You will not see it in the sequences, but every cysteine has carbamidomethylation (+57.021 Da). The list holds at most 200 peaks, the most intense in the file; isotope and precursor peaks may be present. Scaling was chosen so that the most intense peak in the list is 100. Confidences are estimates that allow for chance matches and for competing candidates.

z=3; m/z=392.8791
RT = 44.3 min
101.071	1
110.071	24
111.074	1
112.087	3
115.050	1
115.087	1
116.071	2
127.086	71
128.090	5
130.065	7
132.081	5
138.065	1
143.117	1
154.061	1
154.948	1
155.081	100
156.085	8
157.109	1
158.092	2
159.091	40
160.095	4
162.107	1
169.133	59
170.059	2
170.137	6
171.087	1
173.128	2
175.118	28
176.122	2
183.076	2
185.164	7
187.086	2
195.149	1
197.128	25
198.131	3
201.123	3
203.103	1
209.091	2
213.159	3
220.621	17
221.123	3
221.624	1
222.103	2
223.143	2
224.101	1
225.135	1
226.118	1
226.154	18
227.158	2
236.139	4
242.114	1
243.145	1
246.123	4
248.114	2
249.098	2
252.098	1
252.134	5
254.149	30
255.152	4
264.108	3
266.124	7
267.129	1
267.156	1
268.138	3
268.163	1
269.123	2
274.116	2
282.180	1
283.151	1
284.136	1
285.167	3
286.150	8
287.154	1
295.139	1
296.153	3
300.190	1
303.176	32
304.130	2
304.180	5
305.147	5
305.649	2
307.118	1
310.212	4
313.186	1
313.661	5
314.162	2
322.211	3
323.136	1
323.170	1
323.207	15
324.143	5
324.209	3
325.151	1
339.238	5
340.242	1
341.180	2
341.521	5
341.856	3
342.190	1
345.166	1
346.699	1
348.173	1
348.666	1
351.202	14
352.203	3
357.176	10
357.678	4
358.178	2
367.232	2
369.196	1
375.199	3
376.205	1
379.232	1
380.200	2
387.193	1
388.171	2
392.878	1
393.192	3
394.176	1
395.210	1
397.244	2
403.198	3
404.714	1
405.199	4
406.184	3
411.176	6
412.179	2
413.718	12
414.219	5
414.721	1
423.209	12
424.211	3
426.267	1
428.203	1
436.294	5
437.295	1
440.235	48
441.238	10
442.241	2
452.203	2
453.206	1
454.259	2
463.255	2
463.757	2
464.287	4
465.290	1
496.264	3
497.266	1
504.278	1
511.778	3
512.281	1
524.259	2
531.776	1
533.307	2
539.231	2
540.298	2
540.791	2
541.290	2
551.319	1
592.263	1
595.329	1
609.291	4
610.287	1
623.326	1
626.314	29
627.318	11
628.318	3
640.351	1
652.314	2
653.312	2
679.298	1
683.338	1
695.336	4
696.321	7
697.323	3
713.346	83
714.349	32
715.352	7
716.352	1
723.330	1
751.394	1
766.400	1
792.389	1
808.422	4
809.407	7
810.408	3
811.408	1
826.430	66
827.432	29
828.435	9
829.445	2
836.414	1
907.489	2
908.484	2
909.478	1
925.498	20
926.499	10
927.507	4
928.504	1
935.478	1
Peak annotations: 175.118 -> y1; 303.176 -> y2; 440.235 -> y3; 220.621 -> y3^2; 626.314 -> y4; 313.661 -> y4^2; 713.346 -> y5; 357.176 -> y5^2; 826.430 -> y6; 413.718 -> y6^2; 925.498 -> y7; 463.255 -> y7^2; 511.778 -> y8^2; 341.521 -> y8^3; 155.081 -> b2; 252.134 -> b3; 351.202 -> b4; 464.287 -> b5; 551.319 -> b6; 157.109 -> y1-H2O; 158.092 -> y1-NH3; 285.167 -> y2-H2O; 286.150 -> y2-NH3; 423.209 -> y3-NH3; 609.291 -> y4-NH3; 305.147 -> y4-NH3^2; 695.336 -> y5-H2O; 696.321 -> y5-NH3; 348.173 -> y5-H2O^2; 348.666 -> y5-NH3^2; 808.422 -> y6-H2O; 809.407 -> y6-NH3; 404.714 -> y6-H2O^2; 907.489 -> y7-H2O; 531.776 -> y9-NH3^2; 533.307 -> b6-H2O; 127.086 -> a2; 323.207 -> a4; 436.294 -> a5; 392.878 -> p^3; 169.133 -> internal PV-CO; 173.128 -> internal LS-CO; 185.164 -> internal VL-CO; 197.128 -> internal PV; 201.123 -> internal LS; 213.159 -> internal VL; 246.123 -> internal SW-CO; 254.149 -> internal GPV; 266.124 -> internal HQ; 274.116 -> internal SW; 282.180 -> internal VLS-H2O; 300.190 -> internal VLS; 310.212 -> internal PVL; 324.143 -> internal WH; 367.232 -> internal GPVL; 397.244 -> internal PVLS; 411.176 -> internal SWH; 452.203 -> internal WHQ; 524.259 -> internal LSWH; 539.231 -> internal SWHQ; 101.071 -> immonium Q; 110.071 -> immonium H; 112.087 -> immonium R-NH3; 159.091 -> immonium W; 111.074 -> immonium H 13C; 128.090 -> a2 13C; 156.085 -> b2 13C; 160.095 -> immonium W 13C; 170.137 -> internal PV-CO 13C; 176.122 -> y1 13C; 198.131 -> internal PV 13C; 221.123 -> y3^2 13C; 221.624 -> y3^2 13C2; 255.152 -> internal GPV 13C; 267.129 -> internal HQ 13C; 287.154 -> y2-NH3 13C; 304.180 -> y2 13C; 305.649 -> y4-NH3^2 13C; 314.162 -> y4^2 13C; 324.209 -> a4 13C; 341.856 -> y8^3 13C; 342.190 -> y8^3 13C2; 352.203 -> b4 13C; 357.678 -> y5^2 13C; 358.178 -> y5^2 13C2; 412.179 -> internal SWH 13C; 414.219 -> y6^2 13C; 414.721 -> y6^2 13C2; 424.211 -> y3-NH3 13C; 437.295 -> a5 13C; 441.238 -> y3 13C; 442.241 -> y3 13C2; 453.206 -> internal WHQ 13C; 463.757 -> y7^2 13C; 465.290 -> b5 13C; 512.281 -> y8^2 13C; 627.318 -> y4 13C; 628.318 -> y4 13C2; 697.323 -> y5-NH3 13C; 714.349 -> y5 13C; 715.352 -> y5 13C2; 716.352 -> y5 13C3; 810.408 -> y6-NH3 13C; 811.408 -> y6-NH3 13C2; 827.432 -> y6 13C; 828.435 -> y6 13C2; 829.445 -> y6 13C3; 926.499 -> y7 13C; 927.507 -> y7 13C2; 928.504 -> y7 13C3
Peptide candidates:
1. PGPVLSWHQR, 0.99
Chemical formula: C54H81N17O13
Mass error: -3.8 ppm
Explained intensity: 87%
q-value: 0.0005
Protein: Receptor-like cytoplasmic kinase 1 (CARK1, Q9LUT0)
Location: 164-173
Taxon: Arabidopsis thaliana
Termini: one end was not made by the enzyme

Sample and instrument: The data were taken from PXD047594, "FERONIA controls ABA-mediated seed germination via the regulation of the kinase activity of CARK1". The biological source of the sample is Arabidopsis thaliana. The sample was digested using trypsin. Instrument used: Q Exactive HF. Fragmentation used: HCD.